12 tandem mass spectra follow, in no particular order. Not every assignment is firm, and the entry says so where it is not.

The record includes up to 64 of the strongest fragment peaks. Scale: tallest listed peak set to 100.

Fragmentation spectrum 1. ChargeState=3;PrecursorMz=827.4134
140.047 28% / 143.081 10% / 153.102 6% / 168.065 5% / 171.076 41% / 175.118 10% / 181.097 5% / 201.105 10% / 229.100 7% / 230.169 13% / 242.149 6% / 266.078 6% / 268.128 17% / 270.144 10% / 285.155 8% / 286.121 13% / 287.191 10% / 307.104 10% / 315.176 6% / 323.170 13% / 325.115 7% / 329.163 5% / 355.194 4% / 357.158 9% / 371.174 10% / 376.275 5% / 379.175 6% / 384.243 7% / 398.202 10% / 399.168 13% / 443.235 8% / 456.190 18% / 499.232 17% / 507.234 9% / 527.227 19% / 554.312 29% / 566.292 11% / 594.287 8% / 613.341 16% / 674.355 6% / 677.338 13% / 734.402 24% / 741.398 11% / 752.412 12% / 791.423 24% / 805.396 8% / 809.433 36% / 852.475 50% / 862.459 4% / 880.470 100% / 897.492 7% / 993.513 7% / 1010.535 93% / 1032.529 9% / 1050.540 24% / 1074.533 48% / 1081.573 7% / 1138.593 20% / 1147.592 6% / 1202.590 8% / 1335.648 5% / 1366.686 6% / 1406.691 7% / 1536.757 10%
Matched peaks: 143.08 = int P[+15.9949]G-CO | 171.08 = int P[+15.9949]G | 175.12 = y1 | 201.11 = int PM-CO | 229.10 = int PM | 230.17 = intact tag | 242.15 = int IQ | 268.13 = int PP[+15.9949]G | 270.14 = int P[+15.9949]GV | 285.16 = int GVQ | 286.12 = int GPM | 287.19 = b1 | 315.18 = y3-CH4SO | 357.16 = int PMGA | 379.18 = y3 | 384.24 = b2 | 398.20 = int P[+15.9949]GVQ | 399.17 = int P[+15.9949]GPM | 443.24 = y4-CH4SO | 456.19 = int P[+15.9949]GPMG | 507.23 = y4 | 527.23 = int P[+15.9949]GPMGA | 554.31 = b4 | 613.34 = y6-CH4SO | 677.34 = y6 | 734.40 = b6-H2O | 741.40 = y7-CH4SO | 752.41 = b6 | 791.42 = b7-H2O | 805.40 = y7 | 809.43 = b7 | 852.48 = a8 | 862.46 = b8-H2O | 880.47 = b8 | 897.49 = y9-CH4SO | 993.51 = b9 | 1010.54 = y10-CH4SO | 1032.53 = b10-H2O | 1050.54 = b10 | 1074.53 = y10 | 1081.57 = y11-CH4SO | 1138.59 = y12-CH4SO | 1147.59 = b11 | 1202.59 = y12 | 1335.65 = b13 | 1366.69 = y14-CH4SO | 1406.69 = b14 | 1536.76 = y16-CH4SO
Best match: [+229.1629]-GPP[+15.9949]GPTGAP[+15.9949]GPMGAP[+15.9949]GVQGIQGM[+15.9949]R (75%); or none of these (25%)

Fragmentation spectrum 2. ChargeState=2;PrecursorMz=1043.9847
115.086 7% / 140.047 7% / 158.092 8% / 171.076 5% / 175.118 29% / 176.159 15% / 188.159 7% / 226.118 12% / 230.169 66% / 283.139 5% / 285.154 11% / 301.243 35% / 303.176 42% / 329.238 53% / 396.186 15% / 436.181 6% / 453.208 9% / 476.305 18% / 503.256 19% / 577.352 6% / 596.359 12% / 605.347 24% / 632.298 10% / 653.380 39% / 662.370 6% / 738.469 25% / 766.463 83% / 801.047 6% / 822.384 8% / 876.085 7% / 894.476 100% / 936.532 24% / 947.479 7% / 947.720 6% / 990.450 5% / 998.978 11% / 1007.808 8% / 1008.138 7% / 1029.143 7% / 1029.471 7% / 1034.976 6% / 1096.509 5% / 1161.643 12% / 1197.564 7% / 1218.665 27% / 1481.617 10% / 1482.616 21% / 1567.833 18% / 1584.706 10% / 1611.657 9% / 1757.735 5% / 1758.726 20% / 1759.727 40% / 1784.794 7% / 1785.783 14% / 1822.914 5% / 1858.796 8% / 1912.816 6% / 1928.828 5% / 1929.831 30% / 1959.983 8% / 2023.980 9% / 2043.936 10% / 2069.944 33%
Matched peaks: 158.09 = y1-NH3 | 175.12 = y1 | 230.17 = intact tag | 301.24 = a1 | 303.18 = y2 | 329.24 = b1 | 476.31 = b2 | 503.26 = y4 | 577.35 = a3 | 605.35 = b3 | 632.30 = y5 | 662.37 = b4 | 990.45 = y8
Best match: [+229.1629]-VFEGC[+57.0215]C[+57.0215]LTQEEAEQR picked at isotope +2 (99%)
PTMs: a TMT 6/10/11-plex tag on the N-terminus, carbamidomethylation on C5 and carbamidomethylation on C6; Protein match: Uncharacterized protein (NEMVEDRAFT_v1g234118, A7RKI8)

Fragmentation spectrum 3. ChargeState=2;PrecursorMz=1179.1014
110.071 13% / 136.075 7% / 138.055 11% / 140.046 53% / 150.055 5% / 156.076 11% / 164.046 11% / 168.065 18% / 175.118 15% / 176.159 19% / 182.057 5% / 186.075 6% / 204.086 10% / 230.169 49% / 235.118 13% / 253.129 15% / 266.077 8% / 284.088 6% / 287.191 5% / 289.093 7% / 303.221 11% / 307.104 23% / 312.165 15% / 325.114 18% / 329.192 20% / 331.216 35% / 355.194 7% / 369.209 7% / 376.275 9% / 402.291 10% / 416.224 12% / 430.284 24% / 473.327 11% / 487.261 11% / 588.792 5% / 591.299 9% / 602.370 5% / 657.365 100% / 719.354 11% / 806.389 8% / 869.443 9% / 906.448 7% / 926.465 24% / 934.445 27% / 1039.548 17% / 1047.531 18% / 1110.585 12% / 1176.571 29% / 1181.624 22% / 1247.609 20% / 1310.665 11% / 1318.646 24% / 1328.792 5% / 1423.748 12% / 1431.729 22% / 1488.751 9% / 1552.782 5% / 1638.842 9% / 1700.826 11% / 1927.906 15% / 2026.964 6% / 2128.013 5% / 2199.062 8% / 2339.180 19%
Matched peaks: 175.12 = y1 | 230.17 = intact tag | 303.22 = a1 | 312.17 = y3-NH3 | 329.19 = y3 | 331.22 = b1 | 369.21 = int IASP | 402.29 = a2 | 416.22 = y4 | 430.28 = b2 | 487.26 = y5 | 657.37 = y7 | 719.35 = b4 | 806.39 = b5 | 869.44 = y9 | 906.45 = a6 | 926.47 = y10 | 934.45 = b6 | 1039.55 = y11 | 1047.53 = b7 | 1110.59 = y12 | 1176.57 = b8 | 1181.62 = y13 | 1247.61 = b9 | 1310.67 = y14 | 1318.65 = b10 | 1423.75 = y15 | 1431.73 = b11 | 1488.75 = b12 | 1638.84 = y17 | 1700.83 = b14 | 1927.91 = y19 | 2026.96 = y20
Best match: [+229.1629]-TVC[+57.0215]Q[+0.9840]SQLEAALGPDGIASPGR (99%)
PTMs: a TMT 6/10/11-plex tag on the N-terminus, carbamidomethylation on C3 and deamidation on Q4; Precursor error: -0.6 ppm; Protein match: Thyroglobulin type-1 domain-containing protein (NEMVEDRAFT_v1g113598, A7SCV6)

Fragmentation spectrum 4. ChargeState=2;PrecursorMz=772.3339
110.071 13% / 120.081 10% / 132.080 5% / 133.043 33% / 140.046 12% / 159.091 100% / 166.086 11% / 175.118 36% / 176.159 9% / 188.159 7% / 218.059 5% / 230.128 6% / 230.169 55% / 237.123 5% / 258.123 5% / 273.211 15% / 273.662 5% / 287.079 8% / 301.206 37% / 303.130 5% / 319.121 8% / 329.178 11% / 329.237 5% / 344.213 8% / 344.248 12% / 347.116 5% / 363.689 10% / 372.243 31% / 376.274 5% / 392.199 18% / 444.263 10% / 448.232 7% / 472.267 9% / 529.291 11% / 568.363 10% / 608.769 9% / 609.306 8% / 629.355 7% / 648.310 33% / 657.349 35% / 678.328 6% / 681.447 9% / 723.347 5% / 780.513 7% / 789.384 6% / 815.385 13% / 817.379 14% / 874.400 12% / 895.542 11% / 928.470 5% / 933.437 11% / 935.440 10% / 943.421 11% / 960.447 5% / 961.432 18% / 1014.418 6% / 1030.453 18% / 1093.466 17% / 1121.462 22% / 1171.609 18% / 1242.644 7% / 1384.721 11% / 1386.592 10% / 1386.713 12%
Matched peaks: 120.08 = imm F | 133.04 = imm C(cam) | 159.09 = imm W | 166.09 = y1 | 230.17 = intact tag | 237.12 = y2 | 344.21 = b1 | 472.27 = b2 | 529.29 = b3 | 629.36 = a4 | 657.35 = b4 | 789.38 = a5 | 817.38 = b5 | 874.40 = b6 | 933.44 = a7 | 943.42 = b7-H2O | 961.43 = b7 | 1093.47 = a8 | 1121.46 = b8
Best match: [+229.1629]-NQGQC[+57.0215]GSC[+57.0215]WAF (99%)
PTMs: a TMT 6/10/11-plex tag on the N-terminus, carbamidomethylation on C5 and carbamidomethylation on C8; Precursor error: -0.9 ppm

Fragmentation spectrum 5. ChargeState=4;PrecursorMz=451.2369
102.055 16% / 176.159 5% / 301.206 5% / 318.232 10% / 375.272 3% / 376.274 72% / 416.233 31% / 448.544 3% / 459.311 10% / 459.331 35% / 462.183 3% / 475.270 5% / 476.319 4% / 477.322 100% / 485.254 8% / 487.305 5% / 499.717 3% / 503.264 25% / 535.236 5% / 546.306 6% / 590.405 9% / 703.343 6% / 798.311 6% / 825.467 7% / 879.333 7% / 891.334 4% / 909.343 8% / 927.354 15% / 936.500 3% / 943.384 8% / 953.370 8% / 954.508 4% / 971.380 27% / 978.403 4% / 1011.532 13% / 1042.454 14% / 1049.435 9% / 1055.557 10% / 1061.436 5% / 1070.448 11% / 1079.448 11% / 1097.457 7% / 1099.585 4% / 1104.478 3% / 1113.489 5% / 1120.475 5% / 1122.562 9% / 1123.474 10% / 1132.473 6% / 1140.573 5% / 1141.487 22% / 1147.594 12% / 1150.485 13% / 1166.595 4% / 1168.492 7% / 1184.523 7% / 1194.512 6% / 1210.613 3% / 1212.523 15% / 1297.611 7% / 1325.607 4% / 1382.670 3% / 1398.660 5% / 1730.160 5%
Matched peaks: 102.06 = imm E | 301.21 = b1 | 376.27 = y1 | 416.23 = b2 | 459.31 = y2-H2O | 475.27 = a3 | 477.32 = y2 | 485.25 = b3-H2O | 503.26 = b3 | 590.41 = y3 | 703.34 = b5 | 943.38 = a7 | 953.37 = b7-H2O | 971.38 = b7 | 1042.45 = a8 | 1070.45 = b8 | 1099.59 = y8 | 1113.49 = a9 | 1123.47 = b9-H2O | 1141.49 = b9 | 1184.52 = a10 | 1194.51 = b10-H2O | 1210.61 = y9-H2O | 1212.52 = b10 | 1297.61 = a11 | 1325.61 = b11
Best match: [+229.1629]-ADSAETEVAALTK[+229.1629] plus a calcium ion in place of two protons (+37.947 Da), site not determined (90%)
Protein match: Tropomyosin (NEMVEDRAFT_v1g237239, Q6S5G5)

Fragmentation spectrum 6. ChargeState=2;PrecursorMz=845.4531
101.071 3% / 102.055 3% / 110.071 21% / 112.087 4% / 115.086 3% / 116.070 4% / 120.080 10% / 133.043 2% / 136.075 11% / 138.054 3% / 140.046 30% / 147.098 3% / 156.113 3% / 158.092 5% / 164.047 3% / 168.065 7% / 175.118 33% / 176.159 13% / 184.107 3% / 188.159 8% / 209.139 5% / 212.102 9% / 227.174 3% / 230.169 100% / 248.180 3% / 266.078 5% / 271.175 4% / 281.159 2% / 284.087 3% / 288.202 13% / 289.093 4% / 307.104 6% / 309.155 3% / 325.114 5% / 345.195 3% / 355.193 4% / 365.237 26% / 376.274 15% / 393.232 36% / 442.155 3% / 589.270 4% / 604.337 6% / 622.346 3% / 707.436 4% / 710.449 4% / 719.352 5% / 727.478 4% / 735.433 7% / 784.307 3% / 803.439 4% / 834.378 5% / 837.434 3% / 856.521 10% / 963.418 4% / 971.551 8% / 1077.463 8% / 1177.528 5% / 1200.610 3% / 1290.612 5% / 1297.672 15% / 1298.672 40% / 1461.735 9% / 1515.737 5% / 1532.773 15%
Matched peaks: 102.06 = imm E | 112.09 = imm R-NH3 | 136.08 = imm Y | 158.09 = y1-NH3 | 175.12 = y1 | 230.17 = intact tag | 271.18 = y2-NH3 | 288.20 = y2 | 365.24 = a1 | 393.23 = b1 | 442.16 = int PNN[+0.9840]D | 710.45 = y6-NH3 | 719.35 = b4 | 727.48 = y6 | 834.38 = b5 | 856.52 = y7 | 963.42 = b6 | 971.55 = y8 | 1077.46 = b7 | 1200.61 = y10 | 1297.67 = y11
Best match: [+229.1629]-YPNN[+0.9840]DENVLLLR (95%)
PTMs: a TMT 6/10/11-plex tag on the N-terminus and deamidation on N4; Precursor error: -1.2 ppm; Protein match: Dynein heavy chain 7, axonemal (NEMVEDRAFT_v1g235331, A7SE81)

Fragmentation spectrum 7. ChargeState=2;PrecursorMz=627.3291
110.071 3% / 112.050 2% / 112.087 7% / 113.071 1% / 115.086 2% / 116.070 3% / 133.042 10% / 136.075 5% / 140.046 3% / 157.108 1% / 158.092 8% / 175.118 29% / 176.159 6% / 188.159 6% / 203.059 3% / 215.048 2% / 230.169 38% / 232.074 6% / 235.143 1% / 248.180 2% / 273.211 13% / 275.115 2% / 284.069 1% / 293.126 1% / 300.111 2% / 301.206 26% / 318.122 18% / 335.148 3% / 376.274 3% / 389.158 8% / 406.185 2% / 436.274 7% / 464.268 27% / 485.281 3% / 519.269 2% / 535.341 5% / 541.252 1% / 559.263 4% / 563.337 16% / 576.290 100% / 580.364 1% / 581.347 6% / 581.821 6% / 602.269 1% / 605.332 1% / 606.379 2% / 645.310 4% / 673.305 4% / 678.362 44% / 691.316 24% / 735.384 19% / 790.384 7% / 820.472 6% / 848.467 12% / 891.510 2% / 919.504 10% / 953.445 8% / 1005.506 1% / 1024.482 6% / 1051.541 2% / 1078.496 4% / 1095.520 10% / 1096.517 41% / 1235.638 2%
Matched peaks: 112.09 = imm R-NH3 | 133.04 = imm C(cam) | 136.08 = imm Y | 157.11 = y1-H2O | 158.09 = y1-NH3 | 175.12 = y1 | 230.17 = intact tag | 232.07 = int AC[+57.0215] | 273.21 = a1 | 301.21 = b1 | 318.12 = y2-NH3 | 335.15 = y2 | 389.16 = y3-NH3 | 406.19 = y3 | 436.27 = a2 | 464.27 = b2 | 519.27 = y4 | 535.34 = a3 | 559.26 = y5-NH3 | 563.34 = b3 | 576.29 = y5 | 678.36 = b4 | 691.32 = y6 | 735.38 = b5 | 790.38 = y7 | 820.47 = a6 | 848.47 = b6 | 891.51 = a7 | 919.50 = b7 | 953.45 = y8
Best match: [+229.1629]-AYVN[+0.9840]GLAC[+57.0215]R (99%)
PTMs: a TMT 6/10/11-plex tag on the N-terminus, deamidation on N4 and carbamidomethylation on C8; Precursor error: -0.0 ppm; Protein match: Chitin-binding type-2 domain-containing protein (NEMVEDRAFT_v1g214761, A7SN02)

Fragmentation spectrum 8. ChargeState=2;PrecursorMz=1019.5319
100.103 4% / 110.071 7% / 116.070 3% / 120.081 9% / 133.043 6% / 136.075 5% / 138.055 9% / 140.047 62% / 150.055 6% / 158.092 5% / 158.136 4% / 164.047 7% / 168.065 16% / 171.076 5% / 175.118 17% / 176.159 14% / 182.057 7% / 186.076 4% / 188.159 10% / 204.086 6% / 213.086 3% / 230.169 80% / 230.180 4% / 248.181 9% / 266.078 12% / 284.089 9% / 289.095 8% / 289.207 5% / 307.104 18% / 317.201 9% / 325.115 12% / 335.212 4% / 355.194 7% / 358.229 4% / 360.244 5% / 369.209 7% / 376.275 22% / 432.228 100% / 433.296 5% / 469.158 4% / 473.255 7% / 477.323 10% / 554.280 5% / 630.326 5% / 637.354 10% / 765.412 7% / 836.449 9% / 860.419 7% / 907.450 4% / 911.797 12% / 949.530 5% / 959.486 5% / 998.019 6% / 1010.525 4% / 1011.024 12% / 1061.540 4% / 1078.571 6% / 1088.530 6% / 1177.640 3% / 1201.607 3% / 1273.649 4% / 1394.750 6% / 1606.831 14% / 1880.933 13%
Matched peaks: 133.04 = imm C(cam) | 230.17 = intact tag | 289.21 = a1 | 317.20 = b1 | 376.28 = y1 | 432.23 = b2 | 477.32 = y2 | 630.33 = b4 | 637.35 = y3 | 765.41 = y4 | 836.45 = y5 | 860.42 = b6 | 949.53 = y6 | 959.49 = b7 | 1010.53 = precursor-NH3^2+ | 1011.02 = precursor-NH3^2+ 13C | 1061.54 = y7-NH3 | 1078.57 = y7 | 1088.53 = b8 | 1177.64 = y8 | 1201.61 = b9
Best match: [+229.1629]-SDPTTEVEIAQC[+57.0215]TK[+229.1629] picked at isotope +1 (99%)
PTMs: a TMT 6/10/11-plex tag on the N-terminus, carbamidomethylation on C12 and a TMT 6/10/11-plex tag on K14; Protein match: cAMP-dependent protein kinase type II regulatory subunit (NEMVEDRAFT_v1g169332, A7SDH8)

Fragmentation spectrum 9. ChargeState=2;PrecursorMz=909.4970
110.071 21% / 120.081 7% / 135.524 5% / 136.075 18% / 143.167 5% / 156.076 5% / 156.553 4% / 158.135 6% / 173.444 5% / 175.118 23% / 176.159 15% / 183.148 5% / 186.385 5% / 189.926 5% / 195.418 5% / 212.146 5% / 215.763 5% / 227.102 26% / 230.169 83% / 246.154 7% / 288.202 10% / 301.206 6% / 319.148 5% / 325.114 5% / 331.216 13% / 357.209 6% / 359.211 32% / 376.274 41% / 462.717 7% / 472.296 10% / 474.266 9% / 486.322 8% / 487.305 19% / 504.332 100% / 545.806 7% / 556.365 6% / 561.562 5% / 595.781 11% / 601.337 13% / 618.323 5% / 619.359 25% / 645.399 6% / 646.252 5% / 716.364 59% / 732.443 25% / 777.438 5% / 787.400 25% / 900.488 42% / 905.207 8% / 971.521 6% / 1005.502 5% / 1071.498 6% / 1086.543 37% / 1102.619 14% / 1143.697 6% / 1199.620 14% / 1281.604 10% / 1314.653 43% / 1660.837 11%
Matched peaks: 230.17 = intact tag | 331.22 = a1 | 359.21 = b1 | 376.27 = y1 | 472.30 = b2 | 486.32 = y2-H2O | 487.31 = y2-NH3 | 504.33 = y2 | 601.34 = b3 | 619.36 = y3 | 716.36 = b4 | 732.44 = y4 | 787.40 = b5 | 900.49 = b6 | 971.52 = b7 | 1086.54 = b8 | 1102.62 = y8 | 1314.65 = b10
Best match: [+229.1629]-ELEDALADLN[+0.9840]QK[+229.1629] (99%)
PTMs: a TMT 6/10/11-plex tag on the N-terminus, deamidation on N10 and a TMT 6/10/11-plex tag on K12; Precursor error: -1.6 ppm; Protein match: Tropomyosin 3 (Q0ZDL9)

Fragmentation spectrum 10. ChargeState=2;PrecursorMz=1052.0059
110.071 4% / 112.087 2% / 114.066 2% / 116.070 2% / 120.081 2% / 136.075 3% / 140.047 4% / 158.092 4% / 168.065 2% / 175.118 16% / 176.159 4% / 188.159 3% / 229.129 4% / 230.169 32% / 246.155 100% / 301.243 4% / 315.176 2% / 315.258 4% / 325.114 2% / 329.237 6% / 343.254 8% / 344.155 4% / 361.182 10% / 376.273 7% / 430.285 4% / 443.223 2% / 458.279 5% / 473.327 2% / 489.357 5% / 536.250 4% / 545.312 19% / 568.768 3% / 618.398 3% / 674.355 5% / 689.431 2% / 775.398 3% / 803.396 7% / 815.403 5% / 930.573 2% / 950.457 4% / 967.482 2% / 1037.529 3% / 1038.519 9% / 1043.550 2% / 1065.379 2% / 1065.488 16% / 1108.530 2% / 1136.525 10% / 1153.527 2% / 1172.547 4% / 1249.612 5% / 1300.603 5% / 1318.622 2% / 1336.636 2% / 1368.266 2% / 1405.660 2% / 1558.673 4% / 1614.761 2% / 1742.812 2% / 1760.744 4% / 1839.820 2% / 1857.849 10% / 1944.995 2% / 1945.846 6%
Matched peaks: 112.09 = imm R-NH3 | 120.08 = imm F | 136.08 = imm Y | 158.09 = y1-NH3 | 175.12 = y1 | 229.13 = y2-NH3 | 230.17 = intact tag | 246.16 = y2 | 315.26 = a1 | 343.25 = b1 | 344.16 = y3-NH3 | 361.18 = y3 | 430.29 = b2 | 443.22 = y4-NH3 | 545.31 = b3 | 568.77 = y11-NH3^2+ | 674.36 = b4 | 775.40 = a5 | 803.40 = b5 | 950.46 = b6 | 967.48 = y9 | 1038.52 = y10 | 1065.49 = b7 | 1108.53 = a8 | 1136.53 = b8 | 1249.61 = b9 | 1300.60 = y12 | 1318.62 = b10-H2O | 1336.64 = b10 | 1405.66 = b11-H2O | 1742.81 = b14 | 1760.74 = y16 | 1857.85 = b15
Best match: [+229.1629]-LSDEEFDALSSGYVN[+0.9840]AR (99%)
PTMs: a TMT 6/10/11-plex tag on the N-terminus and deamidation on N15; Precursor error: -1.6 ppm; Protein match: EF-hand domain-containing protein (NEMVEDRAFT_v1g106088, A7S688)

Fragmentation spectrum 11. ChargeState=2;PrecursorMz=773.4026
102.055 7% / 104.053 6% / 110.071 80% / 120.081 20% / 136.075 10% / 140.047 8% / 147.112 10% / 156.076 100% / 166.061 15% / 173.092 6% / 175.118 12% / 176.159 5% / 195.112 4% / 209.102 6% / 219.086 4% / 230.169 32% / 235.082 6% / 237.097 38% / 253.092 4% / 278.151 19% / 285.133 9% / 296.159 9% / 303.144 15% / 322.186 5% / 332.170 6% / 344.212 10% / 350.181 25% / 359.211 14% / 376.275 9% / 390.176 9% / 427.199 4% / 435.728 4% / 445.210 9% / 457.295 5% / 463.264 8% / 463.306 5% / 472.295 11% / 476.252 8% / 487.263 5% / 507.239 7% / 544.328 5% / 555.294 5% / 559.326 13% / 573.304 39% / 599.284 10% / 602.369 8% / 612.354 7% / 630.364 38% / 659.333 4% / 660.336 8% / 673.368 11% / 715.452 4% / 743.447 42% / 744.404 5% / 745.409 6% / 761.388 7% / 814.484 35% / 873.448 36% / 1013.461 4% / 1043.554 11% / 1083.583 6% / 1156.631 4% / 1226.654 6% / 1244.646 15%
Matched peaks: 102.06 = imm E | 110.07 = imm H | 120.08 = imm F | 156.08 = y1 | 230.17 = intact tag | 285.13 = y2-H2O | 303.14 = y2 | 344.21 = b1 | 390.18 = y3 | 457.30 = b2 | 544.33 = b3 | 673.37 = b4 | 744.40 = b5 | 873.45 = b6 | 1043.55 = b8 | 1156.63 = b9
Best match: [+229.1629]-NLSEAEVALSFH (90%)
PTMs: a TMT 6/10/11-plex tag on the N-terminus; Precursor error: -8.5 ppm

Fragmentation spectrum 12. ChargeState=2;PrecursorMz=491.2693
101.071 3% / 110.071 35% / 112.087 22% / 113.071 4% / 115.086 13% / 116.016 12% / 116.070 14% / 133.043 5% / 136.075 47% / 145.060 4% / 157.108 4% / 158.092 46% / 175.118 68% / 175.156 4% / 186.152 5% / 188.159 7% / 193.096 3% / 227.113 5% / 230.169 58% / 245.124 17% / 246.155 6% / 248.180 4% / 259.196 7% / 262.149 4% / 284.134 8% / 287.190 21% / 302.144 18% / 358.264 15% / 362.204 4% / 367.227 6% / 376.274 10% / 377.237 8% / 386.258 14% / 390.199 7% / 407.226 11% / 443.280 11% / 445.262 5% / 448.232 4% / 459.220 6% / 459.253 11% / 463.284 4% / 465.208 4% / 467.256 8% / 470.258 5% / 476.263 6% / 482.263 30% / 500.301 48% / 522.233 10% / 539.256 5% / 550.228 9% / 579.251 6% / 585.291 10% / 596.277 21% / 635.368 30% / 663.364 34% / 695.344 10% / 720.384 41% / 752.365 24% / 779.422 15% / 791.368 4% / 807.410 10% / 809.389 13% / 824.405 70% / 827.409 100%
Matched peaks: 112.09 = imm R-NH3 | 136.08 = imm Y | 145.06 = int GS | 157.11 = y1-H2O | 158.09 = y1-NH3 | 175.12 = y1 | 230.17 = intact tag | 245.12 = y2-NH3 | 259.20 = a1 | 262.15 = y2 | 287.19 = b1 | 302.14 = y3-NH3 | 358.26 = a2 | 386.26 = b2 | 443.28 = b3 | 465.21 = y4-NH3 | 482.26 = precursor-H2O^2+ | 500.30 = b4 | 522.23 = y5-NH3 | 539.26 = y5 | 579.25 = y6-NH3 | 596.28 = y6 | 635.37 = a5 | 663.36 = b5 | 695.34 = y7 | 720.38 = b6 | 779.42 = a7 | 807.41 = b7
Best match: [+229.1629]-GVGGYGSR (99%)
PTMs: a TMT 6/10/11-plex tag on the N-terminus; Precursor error: -0.2 ppm; Protein match: Keratin, type II cytoskeletal 5 (KRT5, P13647)

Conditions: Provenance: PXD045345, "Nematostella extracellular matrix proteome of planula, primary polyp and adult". Taxon: Nematostella vectensis. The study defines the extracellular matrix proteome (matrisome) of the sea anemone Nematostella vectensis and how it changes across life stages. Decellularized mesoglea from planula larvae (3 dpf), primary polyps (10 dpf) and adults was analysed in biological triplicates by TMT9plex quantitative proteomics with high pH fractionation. Protease for the digest: trypsin. The data come from Q Exactive.